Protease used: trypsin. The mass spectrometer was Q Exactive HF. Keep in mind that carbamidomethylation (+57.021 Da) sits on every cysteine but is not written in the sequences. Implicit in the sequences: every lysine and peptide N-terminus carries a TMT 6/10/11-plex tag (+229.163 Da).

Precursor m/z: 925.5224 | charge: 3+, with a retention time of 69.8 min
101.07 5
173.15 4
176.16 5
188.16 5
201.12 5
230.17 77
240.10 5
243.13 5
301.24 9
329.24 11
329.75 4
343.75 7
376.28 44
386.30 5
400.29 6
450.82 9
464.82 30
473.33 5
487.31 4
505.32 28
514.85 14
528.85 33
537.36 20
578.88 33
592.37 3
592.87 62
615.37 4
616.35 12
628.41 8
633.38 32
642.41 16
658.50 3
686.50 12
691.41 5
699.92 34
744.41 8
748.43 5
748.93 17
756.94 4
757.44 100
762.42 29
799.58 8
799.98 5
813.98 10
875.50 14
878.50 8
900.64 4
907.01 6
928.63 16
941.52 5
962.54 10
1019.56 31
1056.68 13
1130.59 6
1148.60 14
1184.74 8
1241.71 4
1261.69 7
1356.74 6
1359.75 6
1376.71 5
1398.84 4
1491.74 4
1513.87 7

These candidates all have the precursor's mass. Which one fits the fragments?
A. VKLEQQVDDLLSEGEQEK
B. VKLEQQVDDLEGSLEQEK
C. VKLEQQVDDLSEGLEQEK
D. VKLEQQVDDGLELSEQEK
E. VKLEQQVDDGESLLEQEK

Option B. Matching b and y ions: 25 for A, 30 for B, 26 for C, 25 for D and 24 for E.

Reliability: 99%
What each peak is:
- imm(Q), 101.07
- internal SL, 201.12
- whole tag, 230.17
- internal LE, 243.13
- a1, 301.24
- b1, 329.24
- b2(2+), 343.75
- y1, 376.28
- b3(2+), 400.29
- b4(2+), 464.82
- y2-H2O, 487.31
- y2, 505.32
- b5(2+), 528.85
- b6(2+), 592.87
- y3-H2O, 615.37
- y3-NH3, 616.35
- y3, 633.38
- b7(2+), 642.41
- a2, 658.50
- b2, 686.50
- b8-NH3(2+), 691.41
- b8(2+), 699.92
- y4-H2O, 744.41
- b9-H2O(2+), 748.43
- b9-NH3(2+), 748.93
- b9(2+), 757.44
- y4, 762.42
- b3, 799.58
- b10(2+), 813.98
- y5, 875.50
- b11(2+), 878.50
- b12(2+), 907.01
- b4, 928.63
- b13-H2O(2+), 941.52
- y6, 962.54
- y7, 1019.56
- b5, 1056.68
- y8-H2O, 1130.59
- y8, 1148.60
- b6, 1184.74
- y9, 1261.69
- y10, 1376.71
- b8, 1398.84
- y11, 1491.74
- b9, 1513.87